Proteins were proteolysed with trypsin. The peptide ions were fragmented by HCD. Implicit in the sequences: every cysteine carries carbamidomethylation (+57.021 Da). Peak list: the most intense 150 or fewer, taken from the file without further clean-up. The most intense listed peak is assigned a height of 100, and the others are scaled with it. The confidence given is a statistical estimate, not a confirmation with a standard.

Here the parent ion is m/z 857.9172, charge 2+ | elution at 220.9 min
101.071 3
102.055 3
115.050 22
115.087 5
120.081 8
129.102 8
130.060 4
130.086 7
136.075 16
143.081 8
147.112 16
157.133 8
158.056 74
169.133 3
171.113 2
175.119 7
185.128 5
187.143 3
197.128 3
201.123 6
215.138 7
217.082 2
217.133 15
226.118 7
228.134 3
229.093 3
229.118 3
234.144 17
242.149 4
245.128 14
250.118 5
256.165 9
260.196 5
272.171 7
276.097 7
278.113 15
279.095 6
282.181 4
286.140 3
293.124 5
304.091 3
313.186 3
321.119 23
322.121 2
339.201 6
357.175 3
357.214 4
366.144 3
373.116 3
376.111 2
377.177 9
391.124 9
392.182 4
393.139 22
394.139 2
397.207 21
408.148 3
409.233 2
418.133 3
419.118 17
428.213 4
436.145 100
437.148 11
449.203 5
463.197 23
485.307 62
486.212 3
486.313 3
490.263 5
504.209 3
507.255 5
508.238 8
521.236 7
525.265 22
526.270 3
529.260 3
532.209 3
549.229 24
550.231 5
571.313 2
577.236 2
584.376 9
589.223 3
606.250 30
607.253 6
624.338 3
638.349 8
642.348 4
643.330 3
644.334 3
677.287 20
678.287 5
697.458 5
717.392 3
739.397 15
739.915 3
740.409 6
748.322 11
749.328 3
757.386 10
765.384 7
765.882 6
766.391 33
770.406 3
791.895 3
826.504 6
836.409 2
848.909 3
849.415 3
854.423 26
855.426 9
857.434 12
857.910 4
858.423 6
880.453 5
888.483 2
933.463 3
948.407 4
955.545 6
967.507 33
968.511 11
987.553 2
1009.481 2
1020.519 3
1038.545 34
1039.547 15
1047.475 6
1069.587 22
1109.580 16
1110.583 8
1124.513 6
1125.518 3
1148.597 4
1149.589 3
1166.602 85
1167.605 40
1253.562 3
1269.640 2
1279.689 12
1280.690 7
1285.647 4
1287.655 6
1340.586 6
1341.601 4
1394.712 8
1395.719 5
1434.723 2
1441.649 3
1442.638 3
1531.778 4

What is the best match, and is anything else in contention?
* [Carbamyl]-NYDIGAALDTIQYSK - 0.99

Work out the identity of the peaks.
y1+ at 147.112, y2+ at 234.144, y3+ at 397.207, y4+ at 525.265, y5+ at 638.349, y6+ at 739.397, y7+ at 854.423, y8+ at 967.507, y9+ at 1038.545, y10+ at 1109.580, y11+ at 1166.602, y12+ at 1279.689, y13+ at 1394.712, b1+ at 158.056, b2+ at 321.119, b3+ at 436.145, b4+ at 549.229, b5+ at 606.250, b6+ at 677.287, b7+ at 748.322, y1-H2O+ at 129.102, y1-NH3+ at 130.086, y4-H2O+ at 507.255, y4-NH3+ at 508.238, y7-H2O+ at 836.409, y11-H2O+ at 1148.597, b2-NH3+ at 304.091, b3-H2O+ at 418.133, b3-NH3+ at 419.118, b5-NH3+ at 589.223, a1+ at 130.060, a2+ at 293.124, a3+ at 408.148, a4+ at 521.236, precursor-H2O++ at 848.909, precursor++ at 857.910, internal AA-CO at 115.087, internal AA at 143.081, internal AL-CO at 157.133, internal IG at 171.113, internal AL at 185.128, internal TI-CO at 187.143, internal TI-H2O at 197.128, internal DI-CO at 201.123, internal TI at 215.138, internal DT at 217.082, internal DI at 229.118, internal IQ at 242.149, internal AAL at 256.165, internal YD at 279.095, internal DIG at 286.140, internal IGAA at 313.186, internal DIGA at 357.175, internal YDI at 392.182, internal YDIG at 449.203, immonium Q at 101.071, immonium Y at 136.075, b2+ M+1 at 322.121, b3+ M+1 at 437.148, y4+ M+1 at 526.270, b4+ M+1 at 550.231, b5+ M+1 at 607.253, b6+ M+1 at 678.287, b7+ M+1 at 749.328, precursor-H2O++ M+1 at 849.415, y7+ M+1 at 855.426, y8+ M+1 at 968.511, y9+ M+1 at 1039.547, y10+ M+1 at 1110.583, y11+ M+1 at 1167.605, y12+ M+1 at 1280.690, y13+ M+1 at 1395.719